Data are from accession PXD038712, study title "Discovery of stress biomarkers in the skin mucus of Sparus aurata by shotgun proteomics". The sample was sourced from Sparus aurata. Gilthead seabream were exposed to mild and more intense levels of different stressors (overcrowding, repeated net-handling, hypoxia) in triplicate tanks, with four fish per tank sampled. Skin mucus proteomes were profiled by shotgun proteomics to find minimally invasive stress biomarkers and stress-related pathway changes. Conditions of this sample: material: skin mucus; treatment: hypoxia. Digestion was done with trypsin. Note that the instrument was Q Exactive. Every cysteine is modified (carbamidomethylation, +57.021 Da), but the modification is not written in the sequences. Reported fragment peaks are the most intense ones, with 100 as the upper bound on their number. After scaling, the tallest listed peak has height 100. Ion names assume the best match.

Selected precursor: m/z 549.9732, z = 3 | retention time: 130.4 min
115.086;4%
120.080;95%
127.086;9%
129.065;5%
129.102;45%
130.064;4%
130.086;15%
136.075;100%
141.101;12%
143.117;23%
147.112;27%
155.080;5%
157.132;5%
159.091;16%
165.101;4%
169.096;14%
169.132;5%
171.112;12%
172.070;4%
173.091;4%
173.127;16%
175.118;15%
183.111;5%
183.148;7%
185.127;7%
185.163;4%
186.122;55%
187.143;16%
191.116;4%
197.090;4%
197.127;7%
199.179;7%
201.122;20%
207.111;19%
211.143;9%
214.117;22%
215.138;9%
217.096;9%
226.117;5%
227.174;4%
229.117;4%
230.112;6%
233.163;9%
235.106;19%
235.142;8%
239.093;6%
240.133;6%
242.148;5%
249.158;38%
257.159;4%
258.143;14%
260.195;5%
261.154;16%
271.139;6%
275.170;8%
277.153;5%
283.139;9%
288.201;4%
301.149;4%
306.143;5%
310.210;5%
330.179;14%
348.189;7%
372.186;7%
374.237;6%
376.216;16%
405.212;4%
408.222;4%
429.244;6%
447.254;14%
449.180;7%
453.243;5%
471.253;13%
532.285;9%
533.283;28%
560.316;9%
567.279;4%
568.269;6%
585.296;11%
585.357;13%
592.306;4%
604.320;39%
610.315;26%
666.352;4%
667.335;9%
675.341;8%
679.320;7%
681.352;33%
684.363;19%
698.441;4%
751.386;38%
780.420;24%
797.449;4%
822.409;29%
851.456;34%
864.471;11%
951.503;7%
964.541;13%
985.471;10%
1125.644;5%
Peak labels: 147.112: y1; 275.170: y2; 376.216: y3; 447.254: y4; 610.315: y5; 681.352: y6; 780.420: y7; 851.456: y8; 964.541: y9; 214.117: b2; 301.149: b3; 471.253: b5; 585.296: b6; 684.363: b7; 797.449: b8; 129.102: y1-18; 130.086: y1-17; 257.159: y2-18; 258.143: y2-17; 429.244: y4-18; 592.306: y5-18; 197.090: b2-17; 283.139: b3-18; 453.243: b5-18; 568.269: b6-17; 666.352: b7-18; 667.335: b7-17; 186.122: a2; 242.148: int(AVA); 271.139: int(GNV); 306.143: int(AYA); 372.186: int(SLGN); 405.212: int(AVAY); 136.075: immonium Y
Sequence: NVSLGNVLAVAYATQK
How sure: 99%
Modifications: none | Share of listed intensity explained: 43% | Bonds covered: 13 of 15 | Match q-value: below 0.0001 | Protein match: Dipeptidyl peptidase 3 (DPP3, A0A671VIP8) | Location: 403-418 | Taxon: Sparus aurata | Observed mass: 1646.898 Da | Order not shown by the fragments: N1-V2, L4-G5